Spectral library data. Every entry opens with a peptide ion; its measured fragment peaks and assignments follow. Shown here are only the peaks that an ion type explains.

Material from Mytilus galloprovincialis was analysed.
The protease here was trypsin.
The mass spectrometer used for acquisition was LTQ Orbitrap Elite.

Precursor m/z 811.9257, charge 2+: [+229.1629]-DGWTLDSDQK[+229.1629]
159.091 [33] (immonium W)
230.170 [1000] (cleaved tag)
345.197 [389] (b1)
374.223 [86] (a2)
376.275 [240] (y1)
402.218 [307] (b2)
486.323 [29] (y2-H2O)
487.307 [94] (y2-NH3)
504.334 [397] (y2)
560.303 [389] (a3)
588.298 [279] (b3)
619.361 [52] (y3)
661.348 [100] (a4)
671.337 [67] (b4-H2O)
689.346 [264] (b4)
706.393 [244] (y4)
774.433 [69] (a5)
802.432 [90] (b5)
821.419 [152] (y5)
899.443 [27] (b6-H2O)
917.457 [359] (b6)
934.505 [79] (y6)
1035.550 [121] (y7)
1101.495 [25] (b8-H2O)
1119.516 [220] (b8)
1278.660 [67] (y9)
1622.842 [217] (prec)
P(correct): 0.99